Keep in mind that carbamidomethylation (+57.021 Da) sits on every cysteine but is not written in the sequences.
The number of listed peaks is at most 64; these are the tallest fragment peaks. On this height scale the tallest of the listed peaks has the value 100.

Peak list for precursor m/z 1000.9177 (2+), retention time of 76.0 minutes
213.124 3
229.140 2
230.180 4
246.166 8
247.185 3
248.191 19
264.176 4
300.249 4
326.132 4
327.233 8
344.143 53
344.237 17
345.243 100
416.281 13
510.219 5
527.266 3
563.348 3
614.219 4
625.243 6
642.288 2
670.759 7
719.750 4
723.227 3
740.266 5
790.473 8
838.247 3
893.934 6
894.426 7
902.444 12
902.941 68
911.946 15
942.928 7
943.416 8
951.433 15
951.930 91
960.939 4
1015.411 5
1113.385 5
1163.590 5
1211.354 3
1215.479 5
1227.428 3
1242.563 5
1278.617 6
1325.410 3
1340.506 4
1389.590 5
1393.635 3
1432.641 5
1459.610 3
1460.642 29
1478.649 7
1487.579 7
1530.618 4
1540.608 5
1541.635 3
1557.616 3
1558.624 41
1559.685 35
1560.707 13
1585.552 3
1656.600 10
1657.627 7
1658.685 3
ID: R[Label:13C(6)]T[Phospho]PS[Phospho]DDEEDNLFAPPK[Label:2H(4)] (prob. 99%)
Modifications: a heavy SILAC label on R1, phosphorylation on T2, phosphorylation on S4 and a SILAC label on K16; Molecular formula: C72[13C]6H117[2H]4N21O36P2; Matched intensity: 58%; Backbone bonds with an ion: 10 of 15; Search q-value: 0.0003; Neutral mass: 1999.821 Da; Order not fixed by the main ion series: R1-T2, P3-S4, E7-D9, P15-K16
Peak identities:
345.243 y3
951.930 precursor-H3PO4++
344.143 b2
1558.624 b13-H3PO4
248.191 y2
416.281 y4
1656.600 b13
327.233 y3-H2O
246.166 b2-H3PO4
790.473 y7
1487.579 b12-H3PO4
670.759 b11-H3PO4++
625.243 b5-H3PO4
1278.617 y11
1113.385 b9-H3PO4
1163.590 y10
510.219 b4-H3PO4
740.266 b6-H3PO4
719.750 b11++
230.180 y2-H2O
326.132 b2-H2O
614.219 b10-H3PO4++
1340.506 b11-H3PO4
1393.635 y12
1585.552 b12
563.348 y5
1325.410 b10
838.247 b6
1227.428 b10-H3PO4
1211.354 b9
723.227 b5

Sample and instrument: The sample derives from Homo sapiens. Recorded for this sample: strain: Jurkat (CD22BBz CAR clone) co-incubated with NALM6; material: cells; time: 15 min co-incubation; extract: phosphopeptides (TiO2 and Fe-NTA enrichment); fraction: high pH fraction 5. Proteins were subjected to digestion with trypsin. Fragment spectra were generated by HCD and measured on Q Exactive HF-X.